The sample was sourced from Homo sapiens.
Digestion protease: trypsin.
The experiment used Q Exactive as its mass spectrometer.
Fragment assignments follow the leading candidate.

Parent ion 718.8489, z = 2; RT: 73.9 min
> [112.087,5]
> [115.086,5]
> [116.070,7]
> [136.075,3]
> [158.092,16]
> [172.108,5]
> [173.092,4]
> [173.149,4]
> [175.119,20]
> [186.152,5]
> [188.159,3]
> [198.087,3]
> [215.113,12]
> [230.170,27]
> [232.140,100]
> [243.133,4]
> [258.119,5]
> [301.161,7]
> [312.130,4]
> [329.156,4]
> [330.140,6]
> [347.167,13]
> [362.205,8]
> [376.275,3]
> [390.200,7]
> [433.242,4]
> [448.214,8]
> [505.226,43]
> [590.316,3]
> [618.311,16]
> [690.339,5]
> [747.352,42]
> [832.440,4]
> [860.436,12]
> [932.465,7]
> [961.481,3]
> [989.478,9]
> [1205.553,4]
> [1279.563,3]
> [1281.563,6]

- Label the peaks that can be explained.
  232.140: y2
505.226: b2
747.352: b4
230.170: cleaved tag
175.119: y1
618.311: b3
158.092: y1-NH3
347.167: y3
860.436: b5
215.113: y2-NH3
989.478: b6
448.214: y4
362.205: a1
932.465: y8
390.200: b1
330.140: y3-NH3
690.339: y6
112.087: Imm-R-NH3
1205.553: b8
243.133: int LE
832.440: a5
329.156: y3-H2O
961.481: a6
590.316: a3

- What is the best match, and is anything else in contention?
  [TMT6plex]-C[Carbamidomethyl]DLELETN[Deamidated]GR (confidence 99%)

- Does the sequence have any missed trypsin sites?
  It has none.

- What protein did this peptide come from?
  Protein-glutamine gamma-glutamyltransferase 2 (TGM2, P21980), residues 10 to 19.